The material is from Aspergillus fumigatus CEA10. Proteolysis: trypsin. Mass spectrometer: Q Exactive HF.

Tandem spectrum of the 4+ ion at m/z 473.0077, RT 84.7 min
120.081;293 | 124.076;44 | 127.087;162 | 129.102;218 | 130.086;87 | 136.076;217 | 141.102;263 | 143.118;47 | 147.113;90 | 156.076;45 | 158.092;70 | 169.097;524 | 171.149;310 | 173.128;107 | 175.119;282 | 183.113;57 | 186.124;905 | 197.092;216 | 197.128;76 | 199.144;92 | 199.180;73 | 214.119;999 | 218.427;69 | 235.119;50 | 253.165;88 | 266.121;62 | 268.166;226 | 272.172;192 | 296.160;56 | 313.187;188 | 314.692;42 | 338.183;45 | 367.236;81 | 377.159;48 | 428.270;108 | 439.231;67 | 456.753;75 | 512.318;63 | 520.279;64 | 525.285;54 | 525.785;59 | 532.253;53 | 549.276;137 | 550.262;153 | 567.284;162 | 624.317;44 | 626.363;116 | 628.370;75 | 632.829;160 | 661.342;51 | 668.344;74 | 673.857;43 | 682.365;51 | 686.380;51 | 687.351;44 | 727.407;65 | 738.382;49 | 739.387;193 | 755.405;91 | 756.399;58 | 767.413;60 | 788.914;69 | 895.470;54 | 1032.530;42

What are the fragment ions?
175.119 y1 +R
272.172 y2 +P
428.270 y3 +R
456.753 y7(2+)
525.285 y8(2+) +H
632.829 y10(2+) +SQ
682.365 y11(2+) +V
739.387 y12(2+) +N
788.914 y13(2+) +V
895.470 y15(2+) +NV
214.119 b2 +VN
313.187 b3 +V
158.092 y1-NH3
668.344 y5-NH3
767.413 y6-NH3
1032.530 y8-NH3
624.317 y10-NH3(2+)
673.857 y11-NH3(2+)
197.092 b2-NH3
296.160 b3-NH3
186.124 a2
171.149 int VV-CO
199.144 int VV
525.785 y8(2+)+i

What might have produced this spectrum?
- VNVVNVSQHQVQERPR (0.99)